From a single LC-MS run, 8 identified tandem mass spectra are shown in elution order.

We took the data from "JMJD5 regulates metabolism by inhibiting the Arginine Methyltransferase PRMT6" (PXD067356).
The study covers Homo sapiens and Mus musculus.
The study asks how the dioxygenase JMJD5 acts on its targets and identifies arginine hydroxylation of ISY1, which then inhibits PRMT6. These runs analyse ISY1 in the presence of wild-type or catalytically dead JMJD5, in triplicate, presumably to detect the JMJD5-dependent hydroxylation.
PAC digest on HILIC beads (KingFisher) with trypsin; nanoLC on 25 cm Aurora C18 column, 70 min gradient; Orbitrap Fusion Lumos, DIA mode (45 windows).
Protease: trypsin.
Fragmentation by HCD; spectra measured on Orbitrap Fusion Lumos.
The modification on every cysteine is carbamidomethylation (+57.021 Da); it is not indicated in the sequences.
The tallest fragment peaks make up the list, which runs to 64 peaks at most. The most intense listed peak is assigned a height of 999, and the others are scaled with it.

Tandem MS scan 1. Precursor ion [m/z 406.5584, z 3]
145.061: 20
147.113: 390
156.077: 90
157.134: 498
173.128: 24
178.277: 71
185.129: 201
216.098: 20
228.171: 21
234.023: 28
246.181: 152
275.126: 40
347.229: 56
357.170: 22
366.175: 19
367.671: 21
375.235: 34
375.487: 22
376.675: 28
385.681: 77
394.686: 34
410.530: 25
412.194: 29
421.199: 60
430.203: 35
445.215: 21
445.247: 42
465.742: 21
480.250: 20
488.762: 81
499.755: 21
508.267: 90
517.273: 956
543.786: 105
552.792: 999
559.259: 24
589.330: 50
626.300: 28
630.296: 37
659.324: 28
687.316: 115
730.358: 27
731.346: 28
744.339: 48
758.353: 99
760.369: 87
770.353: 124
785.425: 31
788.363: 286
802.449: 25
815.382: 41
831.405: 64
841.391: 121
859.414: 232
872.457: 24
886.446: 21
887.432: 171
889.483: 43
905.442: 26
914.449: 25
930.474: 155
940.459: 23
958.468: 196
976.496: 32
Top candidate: LAGSSGRGGQTVK
Confidence: almost certain
Mods: none
Intensity explained: 58%
Bonds covered: 9 of 12
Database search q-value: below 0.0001
Observed mass: 1216.653 Da
Residues the ladder does not order: G6-R7, G8-Q10
Peak identities: 147.113 [y1 +K], 246.181 [y2 +V], 347.229 [y3 +T], 589.330 [y6 +GGQ], 802.449 [y8 +GR], 889.483 [y9 +S], 445.247 [y9²⁺], 488.762 [y10²⁺ +S], 517.273 [y11²⁺ +G], 552.792 [y12²⁺ +A], 185.129 [b2 +LA], 228.171 [y2-H2O], 785.425 [y8-NH3], 872.457 [y9-NH3], 480.250 [y10-NH3²⁺], 508.267 [y11-H2O²⁺], 543.786 [y12-H2O²⁺], 157.134 [a2], 145.061 [int. GS], 216.098 [int. AGS]

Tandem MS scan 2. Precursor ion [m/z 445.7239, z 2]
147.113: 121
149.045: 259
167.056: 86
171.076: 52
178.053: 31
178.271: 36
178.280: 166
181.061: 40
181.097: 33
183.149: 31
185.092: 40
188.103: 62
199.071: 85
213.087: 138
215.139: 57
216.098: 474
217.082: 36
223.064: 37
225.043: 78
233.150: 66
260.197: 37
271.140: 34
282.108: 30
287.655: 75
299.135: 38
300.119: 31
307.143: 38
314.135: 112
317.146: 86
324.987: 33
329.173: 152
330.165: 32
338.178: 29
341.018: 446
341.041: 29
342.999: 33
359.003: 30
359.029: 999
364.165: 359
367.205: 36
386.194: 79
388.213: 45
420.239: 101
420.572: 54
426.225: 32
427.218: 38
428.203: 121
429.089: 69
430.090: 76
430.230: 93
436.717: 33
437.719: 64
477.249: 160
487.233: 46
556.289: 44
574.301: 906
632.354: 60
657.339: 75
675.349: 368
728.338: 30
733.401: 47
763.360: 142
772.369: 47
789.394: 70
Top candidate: TNTPIGCK
Confidence: almost certain
Mods: only the fixed ones
Intensity explained: 45%
Bonds covered: 7 of 7
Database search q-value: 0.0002
Observed mass: 889.433 Da
Residues the ladder does not order: none
Peak identities: 147.113 [y1 +K], 307.143 [y2 +C], 364.165 [y3 +G], 477.249 [y4 +I], 574.301 [y5 +P], 287.655 [y5²⁺], 675.349 [y6 +T], 338.178 [y6²⁺], 789.394 [y7 +N], 216.098 [b2 +TN], 317.146 [b3 +T], 657.339 [y6-H2O], 329.173 [y6-H2O²⁺], 772.369 [y7-NH3], 386.194 [y7-H2O²⁺], 199.071 [b2-NH3], 299.135 [b3-H2O], 300.119 [b3-NH3], 188.103 [a2], 436.717 [prec-H2O²⁺]

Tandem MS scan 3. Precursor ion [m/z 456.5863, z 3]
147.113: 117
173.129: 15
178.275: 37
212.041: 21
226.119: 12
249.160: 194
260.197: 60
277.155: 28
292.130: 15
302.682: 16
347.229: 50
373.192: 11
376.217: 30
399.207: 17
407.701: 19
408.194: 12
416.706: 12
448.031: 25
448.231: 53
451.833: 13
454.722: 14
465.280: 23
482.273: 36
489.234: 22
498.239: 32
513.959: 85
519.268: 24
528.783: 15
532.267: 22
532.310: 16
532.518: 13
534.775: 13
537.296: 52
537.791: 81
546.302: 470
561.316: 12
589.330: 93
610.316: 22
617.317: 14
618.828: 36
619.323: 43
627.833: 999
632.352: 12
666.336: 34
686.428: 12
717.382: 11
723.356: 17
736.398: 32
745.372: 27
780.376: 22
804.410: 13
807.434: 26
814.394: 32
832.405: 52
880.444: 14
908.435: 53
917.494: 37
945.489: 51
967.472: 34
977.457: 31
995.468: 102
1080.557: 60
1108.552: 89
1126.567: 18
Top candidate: IYQRAFGGQSLK
Confidence: almost certain
Mods: none
Intensity explained: 71%
Bonds covered: 10 of 11
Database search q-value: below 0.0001
Observed mass: 1366.737 Da
Residues the ladder does not order: G8-Q9
Peak identities: 147.113 [y1 +K], 260.197 [y2 +L], 347.229 [y3 +S], 532.310 [y5 +GQ], 589.330 [y6 +G], 736.398 [y7 +F], 807.434 [y8 +A], 482.273 [y9²⁺ +R], 546.302 [y10²⁺ +Q], 627.833 [y11²⁺ +Y], 277.155 [b2 +IY], 561.316 [b4 +QR], 632.352 [b5 +A], 1108.552 [b10], 537.296 [y10-H2O²⁺], 537.791 [y10-NH3²⁺], 618.828 [y11-H2O²⁺], 619.323 [y11-NH3²⁺], 249.160 [a2], 1080.557 [a10], 292.130 [int. YQ], 448.231 [int. YQR], 519.268 [int. YQRA]

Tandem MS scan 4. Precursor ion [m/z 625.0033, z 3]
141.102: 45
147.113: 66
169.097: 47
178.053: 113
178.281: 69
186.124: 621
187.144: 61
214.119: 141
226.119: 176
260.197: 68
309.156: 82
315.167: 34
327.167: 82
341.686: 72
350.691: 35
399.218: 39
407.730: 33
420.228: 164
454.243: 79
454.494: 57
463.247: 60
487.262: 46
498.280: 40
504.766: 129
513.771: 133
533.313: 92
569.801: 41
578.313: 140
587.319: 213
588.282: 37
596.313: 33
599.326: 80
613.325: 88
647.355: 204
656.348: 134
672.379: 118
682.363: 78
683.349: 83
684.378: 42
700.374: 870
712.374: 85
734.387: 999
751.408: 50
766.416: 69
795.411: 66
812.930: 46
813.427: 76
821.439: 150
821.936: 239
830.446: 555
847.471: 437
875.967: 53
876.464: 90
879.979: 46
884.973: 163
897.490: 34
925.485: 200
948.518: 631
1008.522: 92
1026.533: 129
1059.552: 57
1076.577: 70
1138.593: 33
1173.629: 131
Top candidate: NVQRTTPQTLSNLCLK
Confidence: almost certain
Mods: only the fixed ones
Intensity explained: 84%
Bonds covered: 15 of 15
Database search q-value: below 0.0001
Observed mass: 1871.988 Da
Residues the ladder does not order: none
Peak identities: 147.113 [y1 +K], 260.197 [y2 +L], 420.228 [y3 +C], 533.313 [y4 +L], 647.355 [y5 +N], 734.387 [y6 +S], 847.471 [y7 +L], 948.518 [y8 +T], 1076.577 [y9 +Q], 1173.629 [y10 +P], 587.319 [y10²⁺], 766.416 [y13²⁺ +RTT], 830.446 [y14²⁺ +Q], 879.979 [y15²⁺ +V], 214.119 [b2 +NV], 498.280 [b4 +QR], 599.326 [b5 +T], 700.374 [b6 +T], 350.691 [b6²⁺], 399.218 [b7²⁺ +P], 925.485 [b8 +Q], 463.247 [b8²⁺], 1026.533 [b9 +T], 513.771 [b9²⁺], 1059.552 [y9-NH3], 578.313 [y10-H2O²⁺], 821.439 [y14-H2O²⁺], 821.936 [y14-NH3²⁺], 682.363 [b6-H2O], 683.349 [b6-NH3], 341.686 [b6-H2O²⁺], 454.243 [b8-H2O²⁺], 1008.522 [b9-H2O], 504.766 [b9-H2O²⁺], 186.124 [a2], 672.379 [a6], 897.490 [a8], 226.119 [int. PQ], 309.156 [int. TPQ-H2O], 315.167 [int. LSN], 327.167 [int. TPQ], 487.262 [int. QRTT]

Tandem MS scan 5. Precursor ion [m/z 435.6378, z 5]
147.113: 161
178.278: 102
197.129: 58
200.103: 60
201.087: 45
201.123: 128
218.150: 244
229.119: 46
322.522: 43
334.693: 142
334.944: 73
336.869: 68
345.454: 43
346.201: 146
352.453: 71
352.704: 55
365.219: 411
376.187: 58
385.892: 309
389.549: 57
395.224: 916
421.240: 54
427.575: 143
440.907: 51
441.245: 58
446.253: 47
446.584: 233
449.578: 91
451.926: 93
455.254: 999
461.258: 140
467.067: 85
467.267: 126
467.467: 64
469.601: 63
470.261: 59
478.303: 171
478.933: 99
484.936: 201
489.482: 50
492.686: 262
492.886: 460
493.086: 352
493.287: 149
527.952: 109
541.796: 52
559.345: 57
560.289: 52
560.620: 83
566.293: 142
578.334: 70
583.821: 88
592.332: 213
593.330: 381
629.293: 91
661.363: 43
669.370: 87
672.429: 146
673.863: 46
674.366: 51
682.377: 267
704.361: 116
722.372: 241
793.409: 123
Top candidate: RRRNRPEAFPTAEDIFAK
Confidence: almost certain
Mods: none
Intensity explained: 47%
Bonds covered: 11 of 17
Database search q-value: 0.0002
Observed mass: 2173.153 Da
Residues the ladder does not order: R1-E7
Peak identities: 147.113 [y1 +K], 218.150 [y2 +A], 365.219 [y3 +F], 478.303 [y4 +I], 593.330 [y5 +D], 722.372 [y6 +E], 793.409 [y7 +A], 322.522 [b7³⁺], 346.201 [b8³⁺ +A], 592.332 [b9²⁺ +F], 395.224 [b9³⁺], 427.575 [b10³⁺ +P], 461.258 [b11³⁺ +T], 484.936 [b12³⁺ +A], 527.952 [b13³⁺ +E], 566.293 [b14³⁺ +D], 201.123 [y2-NH3], 704.361 [y6-H2O], 583.821 [b9-NH3²⁺], 682.377 [b11-H2O²⁺], 201.087 [int. EA], 229.119 [int. DI], 376.187 [int. DIF]

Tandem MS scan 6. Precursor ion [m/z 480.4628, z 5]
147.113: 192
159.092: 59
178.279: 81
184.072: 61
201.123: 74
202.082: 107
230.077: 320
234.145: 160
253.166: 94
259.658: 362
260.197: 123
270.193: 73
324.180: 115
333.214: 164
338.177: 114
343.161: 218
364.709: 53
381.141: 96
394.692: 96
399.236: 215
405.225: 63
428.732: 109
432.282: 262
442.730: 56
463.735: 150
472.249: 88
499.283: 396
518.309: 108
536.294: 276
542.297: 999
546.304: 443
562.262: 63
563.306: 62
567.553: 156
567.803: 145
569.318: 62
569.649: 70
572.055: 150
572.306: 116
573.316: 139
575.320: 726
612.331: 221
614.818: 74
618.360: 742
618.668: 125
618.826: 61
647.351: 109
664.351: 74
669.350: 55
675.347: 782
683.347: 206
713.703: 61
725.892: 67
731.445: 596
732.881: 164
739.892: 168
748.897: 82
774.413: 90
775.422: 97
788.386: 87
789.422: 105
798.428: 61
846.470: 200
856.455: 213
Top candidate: IREFEVETERLNSRIEHLK
Confidence: highly likely
Mods: none
Intensity explained: 41%
Bonds covered: 8 of 18
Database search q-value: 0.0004
Observed mass: 2397.278 Da
Residues the ladder does not order: I1-R2, T8-H17
Peak identities: 147.113 [y1 +K], 260.197 [y2 +L], 499.283 [y12³⁺], 542.297 [y13³⁺ +E], 575.320 [y14³⁺ +V], 270.193 [b2 +IR], 399.236 [b3 +E], 546.304 [b4 +F], 675.347 [b5 +E], 338.177 [b5²⁺], 774.413 [b6 +V], 713.703 [b17³⁺], 253.166 [b2-NH3], 518.309 [a4], 647.351 [a5], 536.294 [int. RIEH], 562.262 [int. REFE]
Probable co-eluting peptide: NDLWVVSK (2+, m/z 480.76): 230.077 [b2], 234.145 [y2], 333.214 [y3], 343.161 [b3], 432.282 [y4], 618.360 [y5], 731.445 [y6], 846.470 [y7]

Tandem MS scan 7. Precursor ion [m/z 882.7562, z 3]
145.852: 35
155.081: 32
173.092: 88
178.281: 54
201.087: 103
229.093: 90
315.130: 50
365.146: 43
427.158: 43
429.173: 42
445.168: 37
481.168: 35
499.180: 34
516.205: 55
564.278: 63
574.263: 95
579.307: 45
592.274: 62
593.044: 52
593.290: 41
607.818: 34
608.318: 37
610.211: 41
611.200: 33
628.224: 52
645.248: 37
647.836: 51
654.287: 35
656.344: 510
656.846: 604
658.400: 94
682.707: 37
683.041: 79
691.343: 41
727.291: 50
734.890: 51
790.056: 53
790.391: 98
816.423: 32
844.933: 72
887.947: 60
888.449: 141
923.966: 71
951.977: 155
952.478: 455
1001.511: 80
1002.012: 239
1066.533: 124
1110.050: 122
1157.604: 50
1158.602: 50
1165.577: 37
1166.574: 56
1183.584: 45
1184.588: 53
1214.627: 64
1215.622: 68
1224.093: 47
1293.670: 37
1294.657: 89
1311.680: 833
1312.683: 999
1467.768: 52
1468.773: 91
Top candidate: AENNSEVGASGYGVPGPTWDRGANLK
Confidence: highly likely
Mods: none
Intensity explained: 65%
Bonds covered: 12 of 25
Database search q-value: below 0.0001
Observed mass: 2645.247 Da
Residues the ladder does not order: A1-E2, G8-A9, S10-Y12, G13-V14, P17-D20, R21-K26
Peak identities: 658.400 [y6], 1157.604 [y10], 579.307 [y10²⁺], 1214.627 [y11 +G], 607.818 [y11²⁺], 1311.680 [y12 +P], 656.344 [y12²⁺], 1467.768 [y14 +GV], 887.947 [y17²⁺ +SGY], 951.977 [y19²⁺ +GA], 1001.511 [y20²⁺ +V], 1166.574 [y23²⁺ +NSE], 201.087 [b2 +AE], 315.130 [b3 +N], 429.173 [b4 +N], 516.205 [b5 +S], 645.248 [b6 +E], 1293.670 [y12-H2O], 1294.657 [y12-NH3], 647.836 [y12-NH3²⁺], 499.180 [b5-NH3], 628.224 [b6-NH3], 727.291 [b7-NH3], 173.092 [a2], 365.146 [int. SGYG], 445.168 [int. ENNS], 654.287 [int. PGPTWD], 608.318 [y11²⁺+i], 656.846 [y12²⁺+i], 1158.602 [y10+i], 1215.622 [y11+i], 1312.683 [y12+i], 1468.773 [y14+i]

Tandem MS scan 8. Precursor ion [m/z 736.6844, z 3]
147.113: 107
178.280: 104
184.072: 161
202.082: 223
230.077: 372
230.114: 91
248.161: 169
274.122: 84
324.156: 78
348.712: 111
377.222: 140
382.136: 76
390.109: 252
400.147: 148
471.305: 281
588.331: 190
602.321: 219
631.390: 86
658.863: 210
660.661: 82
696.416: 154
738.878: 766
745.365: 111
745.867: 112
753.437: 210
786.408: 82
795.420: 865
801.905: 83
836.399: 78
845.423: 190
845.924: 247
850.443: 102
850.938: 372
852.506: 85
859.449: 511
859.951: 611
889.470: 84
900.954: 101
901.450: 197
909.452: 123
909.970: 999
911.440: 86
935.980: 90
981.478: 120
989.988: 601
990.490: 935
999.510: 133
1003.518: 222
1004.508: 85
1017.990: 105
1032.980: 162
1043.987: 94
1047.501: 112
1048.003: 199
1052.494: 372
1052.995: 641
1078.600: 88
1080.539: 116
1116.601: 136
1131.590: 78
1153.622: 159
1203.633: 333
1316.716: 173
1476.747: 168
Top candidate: NDCTQLCLSLNEERNLTK
Confidence: almost certain
Mods: only the fixed ones
Intensity explained: 64%
Bonds covered: 14 of 17
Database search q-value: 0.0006
Observed mass: 2207.031 Da
Residues the ladder does not order: R14-L16
Peak identities: 147.113 [y1 +K], 248.161 [y2 +T], 631.390 [y5 +RNL], 889.470 [y7 +EE], 1003.518 [y8 +N], 1116.601 [y9 +L], 1203.633 [y10 +S], 602.321 [y10²⁺], 1316.716 [y11 +L], 658.863 [y11²⁺], 1476.747 [y12 +C], 738.878 [y12²⁺], 795.420 [y13²⁺ +L], 859.449 [y14²⁺ +Q], 909.970 [y15²⁺ +T], 989.988 [y16²⁺ +C], 1047.501 [y17²⁺ +D], 230.077 [b2 +ND], 390.109 [b3 +C], 786.408 [y13-H2O²⁺], 850.443 [y14-H2O²⁺], 850.938 [y14-NH3²⁺], 981.478 [y16-NH3²⁺], 202.082 [a2], 230.114 [int. TQ], 274.122 [int. LC], 859.951 [y14²⁺+i], 990.490 [y16²⁺+i], 1048.003 [y17²⁺+i]